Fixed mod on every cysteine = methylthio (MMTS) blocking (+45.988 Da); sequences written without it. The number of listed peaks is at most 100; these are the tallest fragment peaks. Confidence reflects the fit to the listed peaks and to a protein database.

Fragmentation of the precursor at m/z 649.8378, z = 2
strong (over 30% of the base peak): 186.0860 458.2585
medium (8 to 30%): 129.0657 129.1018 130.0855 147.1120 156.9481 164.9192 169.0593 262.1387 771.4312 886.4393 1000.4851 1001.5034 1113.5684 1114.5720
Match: GQLNDGQKPVDK [fairly confident, 90%]
Modifications: none
Theoretical neutral mass: 1297.6626 Da
Mass error: -1.2 ppm
Bonds covered: 5 of 11
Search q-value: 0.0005
Protein match: Protein EMP47 (EMP47, P43555)
Order taken from the database: G1-Q2, L3-D5, G6-K8, P9-V10
Peak identities:
y1-H2O+	129.1018
y1-NH3+	130.0855
y1+	147.1120
b2-NH3+	169.0593
b2+	186.0860
y2+	262.1387
y4+	458.2585
y7+	771.4312

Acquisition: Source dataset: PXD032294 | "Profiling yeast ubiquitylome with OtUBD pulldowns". The sample derives from Saccharomyces cerevisiae. Digestion was done with trypsin. MS instrument: Q Exactive.